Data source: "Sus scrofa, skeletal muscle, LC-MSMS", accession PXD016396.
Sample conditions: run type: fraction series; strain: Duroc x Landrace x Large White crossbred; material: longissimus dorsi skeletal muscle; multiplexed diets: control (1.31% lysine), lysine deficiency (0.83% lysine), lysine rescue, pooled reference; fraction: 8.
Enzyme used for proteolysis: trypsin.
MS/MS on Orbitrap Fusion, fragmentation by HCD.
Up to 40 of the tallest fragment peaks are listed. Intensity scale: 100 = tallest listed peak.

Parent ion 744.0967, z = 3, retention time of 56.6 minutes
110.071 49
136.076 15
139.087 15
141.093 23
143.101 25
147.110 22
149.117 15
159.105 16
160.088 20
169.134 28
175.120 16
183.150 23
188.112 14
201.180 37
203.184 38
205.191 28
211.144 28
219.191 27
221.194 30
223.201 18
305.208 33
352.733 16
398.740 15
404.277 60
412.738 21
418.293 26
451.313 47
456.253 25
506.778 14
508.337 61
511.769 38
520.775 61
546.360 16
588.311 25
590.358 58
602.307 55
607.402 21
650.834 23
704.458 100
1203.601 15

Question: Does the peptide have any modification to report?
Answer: Yes, the peptide bears an iTRAQ 8-plex tag on the N-terminus and an iTRAQ 8-plex tag on K14.

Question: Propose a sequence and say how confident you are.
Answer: [iTRAQ8plex]-VWPHSEYPLIPVGK[iTRAQ8plex], near certain

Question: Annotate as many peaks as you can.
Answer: 451.313 = y1 | 508.337 = y2 | 607.402 = y3 | 704.458 = y4 | 352.733 = y4^2+ | 404.277 = b1 | 590.358 = b2 | 412.738 = b4^2+ | 456.253 = b5^2+ | 520.775 = b6^2+ | 1203.601 = b7 | 602.307 = b7^2+ | 650.834 = b8^2+ | 511.769 = b6-H2O^2+ | 183.150 = internal PL-CO | 211.144 = internal PL | 110.071 = imm H | 136.076 = imm Y

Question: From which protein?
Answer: Catalase (CAT, O62839), residues 302 to 315 (other genes whose proteins hold it: 11).

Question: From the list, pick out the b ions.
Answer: b1, b2, b4, b5, b6, b7 and b8.

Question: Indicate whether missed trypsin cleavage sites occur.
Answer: There are none.

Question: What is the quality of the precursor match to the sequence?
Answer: Error in ppm: -4.0 (calculated m/z 744.0997).